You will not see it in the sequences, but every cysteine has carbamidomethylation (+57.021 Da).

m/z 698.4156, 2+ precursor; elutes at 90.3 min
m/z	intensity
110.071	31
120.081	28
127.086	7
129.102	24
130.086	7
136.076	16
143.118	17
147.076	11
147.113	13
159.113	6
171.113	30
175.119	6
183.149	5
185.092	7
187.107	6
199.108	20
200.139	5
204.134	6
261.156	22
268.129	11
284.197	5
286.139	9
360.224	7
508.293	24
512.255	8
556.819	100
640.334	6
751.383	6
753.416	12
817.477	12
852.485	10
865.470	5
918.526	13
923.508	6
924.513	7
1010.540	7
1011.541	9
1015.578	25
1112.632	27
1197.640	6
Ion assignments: y1 at 147.11, y2 at 204.13, y3 at 261.16, y4 at 360.22, y9 at 817.48, y10 at 918.53, y11 at 1015.58, y11 2+ at 508.29, y12 at 1112.63, y12 2+ at 556.82, b2 at 171.11, b3 at 284.20, y1-H2O at 129.10, y1-NH3 at 130.09, y2-NH3 at 187.11, a2 at 143.12, PT internal at 199.11, PTS-H2O internal at 268.13, PTS internal at 286.14
Sequences that fit:
1) GLLPPTSGTVLVGGK (confident)
Theoretical neutral mass: 1394.8133 Da
Precursor mass error: +2.4 ppm
Matched intensity: 65%
Cleavages seen: 9 of 14
Protein match: Retinal-specific phospholipid-transporting ATPase ABCA4 (ABCA4, F1MWM0)
Precursor neutral mass: 1394.817 Da
Termini: one end was not made by the enzyme
Residues whose order the peaks leave open: G1-L2, S7-L11

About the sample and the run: Biological source: Bos taurus. Sample details: material: rod outer segment membranes. Protein digestion was performed with trypsin. MS2 spectra: HCD, acquired on Orbitrap Exploris 480.